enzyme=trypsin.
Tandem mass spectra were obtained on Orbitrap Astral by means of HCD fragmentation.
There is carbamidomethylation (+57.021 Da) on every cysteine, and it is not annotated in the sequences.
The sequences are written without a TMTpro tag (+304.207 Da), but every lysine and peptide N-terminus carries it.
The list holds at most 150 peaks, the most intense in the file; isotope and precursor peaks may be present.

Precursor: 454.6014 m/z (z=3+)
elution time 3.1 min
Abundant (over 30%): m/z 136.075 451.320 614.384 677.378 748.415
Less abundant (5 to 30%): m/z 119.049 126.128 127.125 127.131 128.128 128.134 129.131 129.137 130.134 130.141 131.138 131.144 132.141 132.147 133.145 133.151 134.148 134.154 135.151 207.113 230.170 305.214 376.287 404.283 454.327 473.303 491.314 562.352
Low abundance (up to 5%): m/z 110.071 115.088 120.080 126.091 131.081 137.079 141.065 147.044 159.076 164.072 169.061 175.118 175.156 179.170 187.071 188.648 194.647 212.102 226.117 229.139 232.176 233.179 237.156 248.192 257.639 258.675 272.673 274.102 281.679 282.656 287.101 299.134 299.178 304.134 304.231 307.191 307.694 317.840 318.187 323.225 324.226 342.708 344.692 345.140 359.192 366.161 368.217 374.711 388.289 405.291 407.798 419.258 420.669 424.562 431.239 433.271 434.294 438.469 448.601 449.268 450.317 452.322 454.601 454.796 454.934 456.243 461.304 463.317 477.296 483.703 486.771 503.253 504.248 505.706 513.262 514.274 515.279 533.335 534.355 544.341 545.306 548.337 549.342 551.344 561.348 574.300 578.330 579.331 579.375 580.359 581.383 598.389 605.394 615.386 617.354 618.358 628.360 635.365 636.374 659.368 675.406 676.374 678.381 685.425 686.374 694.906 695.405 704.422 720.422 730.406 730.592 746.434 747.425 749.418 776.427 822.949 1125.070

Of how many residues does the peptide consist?
Number of residues: 7.

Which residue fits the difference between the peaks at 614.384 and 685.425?
Spacing 71.041 -> alanine (A), residue mass 71.037.

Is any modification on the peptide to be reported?
No reportable modification.

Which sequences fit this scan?
VSADAYK - confident

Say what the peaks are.
126.13 -> reporter, 127.13 -> reporter, 127.13 -> reporter, 128.13 -> reporter, 128.13 -> reporter, 129.13 -> reporter, 129.14 -> reporter, 130.13 -> reporter, 130.14 -> reporter, 131.08 -> internal SA-CO, 131.14 -> reporter, 131.14 -> reporter, 132.14 -> reporter, 132.15 -> reporter, 133.15 -> reporter, 133.15 -> reporter, 134.15 -> reporter, 134.15 -> reporter, 135.15 -> reporter, 136.08 -> imm. Y, 137.08 -> imm. Y+i, 141.07 -> internal SA-H2O, 159.08 -> internal SA, 187.07 -> internal AD, 274.10 -> internal SAD, 299.18 -> y2-NH3(2+), 305.21 -> cleaved tag, 307.69 -> y2(2+), 345.14 -> internal SADA, 376.29 -> a1, 404.28 -> b1, 434.29 -> y1-NH3, 448.60 -> prec-H2O(3+), 451.32 -> y1, 452.32 -> y1+i, 454.60 -> prec(3+), 454.93 -> prec(3+)+i, 463.32 -> a2, 473.30 -> b2-H2O, 491.31 -> b2, 534.36 -> a3, 544.34 -> b3-H2O, 562.35 -> b3, 614.38 -> y2, 615.39 -> y2+i, 659.37 -> b4-H2O, 677.38 -> b4, 678.38 -> b4+i, 685.43 -> y3, 720.42 -> a5, 730.41 -> b5-H2O, 748.42 -> b5, 749.42 -> b5+i

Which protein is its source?
2',3'-cyclic-nucleotide 3'-phosphodiesterase (CNP, P09543), residues 81 to 87.

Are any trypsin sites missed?
Missed sites: 0.